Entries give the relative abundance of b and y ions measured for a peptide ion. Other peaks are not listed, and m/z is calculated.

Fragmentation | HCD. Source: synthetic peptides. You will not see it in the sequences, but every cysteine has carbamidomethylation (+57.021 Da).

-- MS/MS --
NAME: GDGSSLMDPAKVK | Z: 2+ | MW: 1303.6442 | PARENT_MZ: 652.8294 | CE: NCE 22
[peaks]
566.805 100 y(11)++
542.366 74 y(5)+
788.433 52 y(7)+
763.293 45 b(8)+
657.393 34 y(6)+
901.518 24 y(8)+
988.550 22 y(9)+
1158.546 21 b(12)+
147.113 16 y(1)+
494.778 14 y(9)++
517.225 11 b(6)+
246.181 10 y(2)+
1059.478 10 b(11)+
624.319 9 y(12)++
538.294 8 y(10)++
317.109 7 b(4)+
404.141 7 b(5)+
648.266 7 b(7)+
1075.582 4 y(10)+
374.276 3 y(3)+

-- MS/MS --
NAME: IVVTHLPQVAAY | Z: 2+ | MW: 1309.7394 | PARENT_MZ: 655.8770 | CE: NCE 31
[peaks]
182.081 100 y(1)+
444.769 83 b(8)++
663.419 80 b(6)+
888.530 67 b(8)+
253.118 65 y(2)+
213.160 39 b(2)+
494.303 38 b(9)++
550.335 28 b(5)+
987.599 23 b(9)+
1058.636 21 b(10)+
648.335 11 y(6)+
324.155 9 y(3)+
529.821 9 b(10)++
1129.673 8 b(11)+
1098.594 7 y(10)+
760.472 5 b(7)+
312.228 4 b(3)+
565.340 4 b(11)++
999.526 3 y(9)+
413.276 2 b(4)+
423.224 2 y(4)+
761.419 2 y(7)+
380.739 1 b(7)++
898.478 1 y(8)+

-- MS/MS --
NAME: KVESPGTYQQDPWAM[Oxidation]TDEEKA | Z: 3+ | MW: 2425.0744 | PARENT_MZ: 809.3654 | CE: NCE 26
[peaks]
597.261 100 y(10)++
1193.514 60 y(10)+
862.430 40 b(8)+
692.310 38 y(6)+
699.367 38 b(7)+
1233.575 37 b(11)+
444.245 35 b(4)+
990.489 32 b(9)+
910.382 31 y(8)+
218.150 25 y(2)+
357.213 24 b(3)+
839.345 24 y(7)+
495.748 18 b(9)++
591.262 17 y(5)+
617.291 16 b(11)++
991.925 14 y(17)++
1118.548 14 b(10)+
654.774 13 y(11)++
1096.462 11 y(9)+
476.235 10 y(4)+
347.193 9 y(3)+
1308.541 9 y(11)+
665.817 8 b(12)++
718.804 8 y(12)++
794.376 7 b(14)++
228.171 6 b(2)+
548.734 6 y(9)++
1040.452 6 b(18)++
455.695 5 y(8)++
541.298 4 b(5)+

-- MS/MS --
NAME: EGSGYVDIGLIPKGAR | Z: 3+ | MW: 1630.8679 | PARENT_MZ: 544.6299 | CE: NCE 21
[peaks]
569.851 100 y(11)++
520.317 58 y(10)++
651.382 20 y(12)++
679.893 13 y(13)++
406.261 12 y(8)++
462.803 11 y(9)++
723.409 9 y(14)++
528.325 5 y(5)+
264.666 3 y(5)++
321.208 3 y(6)++
751.920 3 y(15)++
641.409 2 y(6)+
811.515 2 y(8)+
187.071 1 b(2)+
274.103 1 b(3)+

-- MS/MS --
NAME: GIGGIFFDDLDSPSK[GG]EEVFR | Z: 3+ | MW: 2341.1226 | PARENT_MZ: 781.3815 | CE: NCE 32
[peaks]
1105.564 100 y(8)+
1192.596 66 y(9)+
1307.623 54 y(10)+
285.156 42 b(4)+
553.285 33 y(8)++
228.134 30 b(3)+
972.952 29 y(15)++
171.113 26 b(2)+
596.801 23 y(9)++
679.341 22 y(5)+
825.884 21 y(13)++
899.418 20 y(14)++
1086.516 20 y(18)++
1650.761 17 y(13)+
550.298 16 y(4)+
1420.707 16 y(11)+
322.187 15 y(2)+
921.479 14 y(6)+
1008.511 13 y(7)+
175.119 11 y(1)+
421.256 11 y(3)+
398.240 9 b(5)+
1535.734 9 y(12)+
768.370 8 y(12)++
1029.494 8 y(16)++
1421.658 7 b(14)+
504.759 4 y(7)++
654.315 4 y(10)++
1797.829 4 y(14)+

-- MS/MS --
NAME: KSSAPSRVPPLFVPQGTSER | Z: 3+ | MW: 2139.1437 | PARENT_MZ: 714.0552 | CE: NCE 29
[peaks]
714.389 100 b(7)+
774.374 90 y(7)+
387.691 46 y(7)++
634.362 40 b(12)++
1006.532 34 y(19)++
683.896 25 b(13)++
883.981 20 y(16)++
963.016 16 y(18)++
560.827 14 b(11)++
549.263 11 y(5)+
175.119 9 y(1)+
677.321 8 y(6)+
873.442 7 y(8)+
455.759 6 b(9)++
664.354 6 y(12)++
1020.511 6 y(9)+
437.225 5 y(8)++
1267.716 5 b(12)+
504.285 4 b(10)++
813.458 4 b(8)+
919.500 4 y(17)++
1366.784 4 b(13)+
216.134 3 b(2)+
374.203 3 b(4)+
1120.647 3 b(11)+
304.162 2 y(2)+
357.698 2 b(7)++
1133.595 2 y(10)+
1327.700 2 y(12)+
492.241 1 y(4)+
796.451 1 b(15)++
1230.648 1 y(11)+

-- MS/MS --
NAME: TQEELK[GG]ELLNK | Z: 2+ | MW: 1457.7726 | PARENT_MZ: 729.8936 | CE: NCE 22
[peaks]
1229.674 100 y(9)+
230.114 82 b(2)+
261.156 65 y(2)+
1198.631 46 b(9)+
858.504 43 y(6)+
1100.631 40 y(8)+
616.366 35 y(5)+
374.240 34 y(3)+
1085.547 33 b(8)+
971.588 32 y(7)+
615.340 31 y(9)++
843.421 31 b(6)+
359.156 29 b(3)+
488.199 25 b(4)+
1312.674 21 b(10)+
147.113 20 y(1)+
487.324 18 y(4)+
679.370 16 y(10)++
601.283 14 b(5)+
972.463 7 b(7)+

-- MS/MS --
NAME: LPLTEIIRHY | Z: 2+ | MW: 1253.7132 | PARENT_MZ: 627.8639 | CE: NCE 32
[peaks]
571.322 100 y(9)++
931.500 88 y(7)+
1044.584 57 y(8)+
211.144 44 b(2)+
830.452 34 y(6)+
701.409 26 y(5)+
182.081 23 y(1)+
588.325 23 y(4)+
1141.636 15 y(9)+
475.241 14 y(3)+
319.140 10 y(2)+
466.253 9 y(7)++
522.795 9 y(8)++
554.318 8 b(5)+
324.228 7 b(3)+
936.588 7 b(8)+
425.276 5 b(4)+
537.327 5 b(9)++
667.403 4 b(6)+

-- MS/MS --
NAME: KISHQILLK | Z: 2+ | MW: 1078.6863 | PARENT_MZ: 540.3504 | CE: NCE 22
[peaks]
838.515 100 y(7)+
951.599 54 y(8)+
476.303 48 y(8)++
933.588 47 b(8)+
147.113 39 y(1)+
467.298 38 b(8)++
820.504 32 b(7)+
242.186 25 b(2)+
260.197 24 y(2)+
419.761 22 y(7)++
410.756 13 b(7)++
751.482 13 y(6)+
614.424 11 y(5)+
707.420 10 b(6)+
466.277 8 b(4)+
373.281 6 y(3)+
329.218 5 b(3)+
354.214 5 b(6)++
486.365 5 y(4)+
594.336 5 b(5)+

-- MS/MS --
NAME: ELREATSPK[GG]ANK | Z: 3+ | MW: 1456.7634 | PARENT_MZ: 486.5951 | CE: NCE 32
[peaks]
671.383 100 y(5)+
336.195 79 y(5)++
787.394 43 b(7)+
700.362 37 b(6)+
599.315 29 b(5)+
574.331 27 y(4)+
332.193 22 y(3)+
758.416 21 y(6)+
147.113 17 y(1)+
261.156 14 y(2)+
656.336 10 b(11)++
379.711 8 y(6)++
528.278 8 b(4)+
243.134 7 b(2)+
608.326 5 y(10)++
664.868 5 y(11)++
399.235 4 b(3)+
859.463 4 y(7)+
300.161 3 b(5)++
884.447 3 b(8)+

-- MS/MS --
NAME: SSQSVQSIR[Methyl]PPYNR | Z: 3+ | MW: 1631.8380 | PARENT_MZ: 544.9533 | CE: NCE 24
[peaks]
665.865 100 y(11)++
572.815 43 y(9)++
729.894 40 y(12)++
622.349 24 y(10)++
508.785 17 y(8)++
175.071 12 b(2)+
646.331 7 y(5)+
390.162 5 b(4)+
408.727 4 y(6)++
465.269 4 y(7)++
303.130 3 b(3)+
489.230 2 b(5)+
773.410 2 y(13)++
494.265 1 b(9)++

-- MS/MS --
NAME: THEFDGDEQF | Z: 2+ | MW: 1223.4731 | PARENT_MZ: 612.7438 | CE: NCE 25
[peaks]
802.300 100 b(7)+
166.086 97 y(1)+
931.343 90 b(8)+
466.175 70 b(8)++
1059.401 65 b(9)+
294.145 32 y(2)+
401.654 32 b(7)++
630.252 32 b(5)+
687.273 21 b(6)+
530.204 19 b(9)++
239.114 17 b(2)+
368.156 17 b(3)+
515.225 17 b(4)+
595.236 9 y(5)+
423.187 3 y(3)+
344.140 2 b(6)++
710.263 1 y(6)+

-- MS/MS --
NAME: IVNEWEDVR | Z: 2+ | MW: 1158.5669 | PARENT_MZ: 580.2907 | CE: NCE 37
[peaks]
274.187 100 y(2)+
947.422 46 y(7)+
704.336 25 y(5)+
213.160 20 b(2)+
175.119 18 y(1)+
518.257 12 y(4)+
389.214 10 y(3)+
833.379 10 y(6)+
1046.490 10 y(8)+
327.203 6 b(3)+